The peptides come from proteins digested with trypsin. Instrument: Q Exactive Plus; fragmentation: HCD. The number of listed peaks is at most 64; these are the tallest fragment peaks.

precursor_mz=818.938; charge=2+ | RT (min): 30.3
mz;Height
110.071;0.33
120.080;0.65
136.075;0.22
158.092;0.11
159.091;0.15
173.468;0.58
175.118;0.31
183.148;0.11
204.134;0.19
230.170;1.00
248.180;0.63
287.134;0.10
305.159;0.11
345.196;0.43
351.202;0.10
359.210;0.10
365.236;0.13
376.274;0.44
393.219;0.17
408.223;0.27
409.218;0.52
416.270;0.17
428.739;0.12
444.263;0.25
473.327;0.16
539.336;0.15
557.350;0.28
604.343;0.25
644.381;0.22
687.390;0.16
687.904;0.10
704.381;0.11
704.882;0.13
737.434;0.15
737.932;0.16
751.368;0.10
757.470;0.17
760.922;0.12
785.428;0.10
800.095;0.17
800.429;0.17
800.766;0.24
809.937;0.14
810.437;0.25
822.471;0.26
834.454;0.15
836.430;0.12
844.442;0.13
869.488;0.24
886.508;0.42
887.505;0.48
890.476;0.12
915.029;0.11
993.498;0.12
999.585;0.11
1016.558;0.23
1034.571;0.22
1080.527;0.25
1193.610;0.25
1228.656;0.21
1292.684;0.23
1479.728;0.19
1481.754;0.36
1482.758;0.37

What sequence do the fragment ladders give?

Precursor m/z 818.938 at 2+ works out to 1635.861 Da neutral mass.

y ladder as read from the C-terminus, with water plus a proton (19.018) as the base:
y1 175.118: +156.100 = R
y3 409.218: +234.100 = possibly A + Y, or F + S, or H + P
y(n) 751.368: +342.150 = residues not identified by this step
y(n) 993.498: +242.130 = possibly E + L/I
y(n) 1080.527: +87.029 = S
y(n) 1193.610: +113.083 = L/I
y(n) 1292.684: +99.074 = V
From the end of the y ladder to the whole peptide (MH+): 344.18 = D with the terminal +229.16

The b series is read from the N-terminus and starts from a proton (1.007):
b1 345.196: +344.189 = D with the terminal +229.16
b2 444.263: +99.067 = V
b3 557.350: +113.087 = L/I
b4 644.381: +87.031 = S
b5 757.470: +113.089 = L/I
b6 886.508: +129.038 = E
b7 999.585: +113.077 = L/I
b9 1228.656: +229.071 = possibly D + N
Taking water and the last b ion from MH+ leaves 390.20 = residues not identified by this step

These steps get as far as (+229.16)-DVLSLEL{229.071}{234.100}R, leaving the gaps open. L is written for L/I.

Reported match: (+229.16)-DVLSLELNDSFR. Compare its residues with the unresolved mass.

The gap of 229.071 is ND, calculated 229.070.
The gap of 234.100 is SF, calculated 234.100.
Peptide mass: 1635.867 Da (calculated).

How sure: 0.99
Assignments: imm(F) at 120.080 | y_1-NH3+ at 158.092 | y_1+ at 175.118 | cleaved tag at 230.170 | y_2-NH3+ at 305.159 | b_1+ at 345.196 | y_3+ at 409.218 | a_2+ at 416.270 | b_2+ at 444.263 | b_3-H2O+ at 539.336 | b_3+ at 557.350 | b_4+ at 644.381 | y_6+ at 751.368 | b_5+ at 757.470 | parent-H2O++ at 809.937 | parent-NH3++ at 810.437 | b_6+ at 886.508 | b_6+ isotope at 887.505 | y_8+ at 993.498 | b_7+ at 999.585 | y_9+ at 1080.527 | y_10+ at 1193.610 | b_9+ at 1228.656 | y_11+ at 1292.684